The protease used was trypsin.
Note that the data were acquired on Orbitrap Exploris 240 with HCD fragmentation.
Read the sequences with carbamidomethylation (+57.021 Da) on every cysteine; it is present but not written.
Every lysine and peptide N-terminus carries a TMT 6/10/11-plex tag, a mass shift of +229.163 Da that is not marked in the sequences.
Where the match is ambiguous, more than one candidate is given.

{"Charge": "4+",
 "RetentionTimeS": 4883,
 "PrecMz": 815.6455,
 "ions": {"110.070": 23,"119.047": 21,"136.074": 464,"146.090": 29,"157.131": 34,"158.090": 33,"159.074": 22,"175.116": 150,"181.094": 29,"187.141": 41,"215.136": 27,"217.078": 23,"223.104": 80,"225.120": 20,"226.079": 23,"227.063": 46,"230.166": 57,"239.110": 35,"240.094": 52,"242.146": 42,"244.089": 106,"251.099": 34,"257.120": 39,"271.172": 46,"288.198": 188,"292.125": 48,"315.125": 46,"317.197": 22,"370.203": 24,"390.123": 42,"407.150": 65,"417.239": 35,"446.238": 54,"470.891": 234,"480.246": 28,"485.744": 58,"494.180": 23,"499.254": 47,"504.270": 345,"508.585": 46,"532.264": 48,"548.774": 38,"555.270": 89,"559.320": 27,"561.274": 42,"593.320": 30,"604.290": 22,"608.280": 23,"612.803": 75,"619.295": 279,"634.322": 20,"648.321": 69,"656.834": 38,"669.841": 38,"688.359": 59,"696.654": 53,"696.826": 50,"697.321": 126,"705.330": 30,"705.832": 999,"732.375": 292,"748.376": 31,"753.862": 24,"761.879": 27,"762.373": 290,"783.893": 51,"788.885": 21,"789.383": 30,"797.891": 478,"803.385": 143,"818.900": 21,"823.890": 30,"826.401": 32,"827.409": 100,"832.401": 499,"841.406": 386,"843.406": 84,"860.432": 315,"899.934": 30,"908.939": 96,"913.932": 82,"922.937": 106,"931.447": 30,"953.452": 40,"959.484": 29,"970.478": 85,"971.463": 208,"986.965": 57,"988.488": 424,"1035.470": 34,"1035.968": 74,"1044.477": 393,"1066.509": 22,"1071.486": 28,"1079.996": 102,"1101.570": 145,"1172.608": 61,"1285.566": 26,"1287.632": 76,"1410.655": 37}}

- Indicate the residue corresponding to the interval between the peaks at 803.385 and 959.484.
  That is a gap of 156.099, so it matches arginine (R) (residue mass 156.101).

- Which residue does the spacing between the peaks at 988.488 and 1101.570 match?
  The gap amounts to 113.082; the matching residue is leucine or isoleucine (L/I) at residue mass 113.084.

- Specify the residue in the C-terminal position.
  The residue is arginine (R).

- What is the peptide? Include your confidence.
  SELEDRHQADIASYQDAIQQLDSELR
Confidence: 99%
Also possible: nothing close

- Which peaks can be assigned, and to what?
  {"110.070": "imm(H)", "136.074": "imm(Y)", "158.090": "y1-NH3", "159.074": "internal-AS", "175.116": "y1", "217.078": "internal-SE", "223.104": "internal-SY-CO", "230.166": "whole tag", "242.146": "internal-IQ", "244.089": "internal-QD", "251.099": "internal-SY", "257.120": "internal-QQ", "271.172": "y2-NH3", "288.198": "y2", "292.125": "internal-YQ", "315.125": "internal-QAD", "317.197": "b1", "370.203": "internal-IQQ", "407.150": "internal-YQD", "417.239": "y3", "446.238": "b2", "470.891": "b10+++", "480.246": "b6++", "485.744": "y8-H2O++", "494.180": "internal-SYQD", "504.270": "y4", "508.585": "b11+++", "532.264": "b12+++", "548.774": "b7++", "559.320": "b3", "561.274": "b13+++", "604.290": "b8-NH3++", "612.803": "b8++", "619.295": "y5", "648.321": "b9++", "688.359": "b4", "696.654": "b16+++", "696.826": "b10-H2O++", "697.321": "b10-NH3++", "705.832": "b10++", "732.375": "y6", "753.862": "b11-NH3++", "762.373": "b11++", "788.885": "b12-H2O++", "789.383": "b12-NH3++", "797.891": "b12++", "803.385": "b5", "832.401": "b13-H2O++", "841.406": "b13++", "843.406": "b20+++", "860.432": "y7", "913.932": "b14-H2O++", "922.937": "b14++", "959.484": "b6", "970.478": "y8-H2O", "971.463": "y8-NH3", "986.965": "b15++", "988.488": "y8", "1035.470": "b16-H2O++", "1035.968": "b16-NH3++", "1044.477": "b16++", "1071.486": "b17-NH3++", "1079.996": "b17++", "1101.570": "y9", "1172.608": "y10", "1287.632": "y11", "1410.655": "b10"}

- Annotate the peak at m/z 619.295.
  m/z 619.295 = y5; the last 5 residues (DSELR), charge 1+.

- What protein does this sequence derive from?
  Neurofilament heavy polypeptide (Nefh, P19246), residues 345 to 370.

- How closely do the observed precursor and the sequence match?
  Error in ppm: -13.1 (calculated m/z 815.6562).

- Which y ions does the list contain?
  y1, y2, y3, y4, y5, y6, y7, y8, y9, y10 and y11.